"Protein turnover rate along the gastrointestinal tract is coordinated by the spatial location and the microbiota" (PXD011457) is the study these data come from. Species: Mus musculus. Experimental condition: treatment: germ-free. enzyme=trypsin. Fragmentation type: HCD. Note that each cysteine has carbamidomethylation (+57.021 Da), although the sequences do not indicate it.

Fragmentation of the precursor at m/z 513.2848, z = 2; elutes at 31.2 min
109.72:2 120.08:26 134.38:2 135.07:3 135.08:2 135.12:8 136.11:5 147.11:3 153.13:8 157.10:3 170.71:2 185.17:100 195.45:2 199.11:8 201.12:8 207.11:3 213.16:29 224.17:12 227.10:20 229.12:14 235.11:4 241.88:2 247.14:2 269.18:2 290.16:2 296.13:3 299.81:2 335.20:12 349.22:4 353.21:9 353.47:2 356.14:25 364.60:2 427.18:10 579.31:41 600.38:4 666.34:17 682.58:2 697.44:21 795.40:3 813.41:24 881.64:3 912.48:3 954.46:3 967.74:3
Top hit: IVFSPEEAK[+6.0201]
P(correct): 99%
PTMs: a heavy SILAC label on K9; Precursor mass error: +1.4 ppm; Explained intensity: 79%; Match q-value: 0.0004; Protein match: Succinate--CoA ligase [ADP-forming] subunit beta, mitochondrial (Sucla2, Q9Z2I9); Residues: 121-129; Protein's organism: Mus musculus; Measured neutral mass: 1024.555 Da; Residues whose order the peaks leave open: P5-E6
Peaks accounted for: 120.08 imm(F), 135.12 y(1)-H2O, 136.11 y(1)-NH3, 153.13 y(1), 185.17 a(2), 199.11 int PE-CO, 207.11 int FS-CO, 213.16 b(2), 224.17 y(2), 227.10 int PE, 235.11 int FS, 247.14 int VF, 290.16 y(5)^2+, 335.20 y(3)-H2O, 353.21 y(3), 356.14 int PEE, 427.18 int PEEA, 579.31 y(5), 666.34 y(6), 795.40 y(7)-H2O, 813.41 y(7), 912.48 y(8)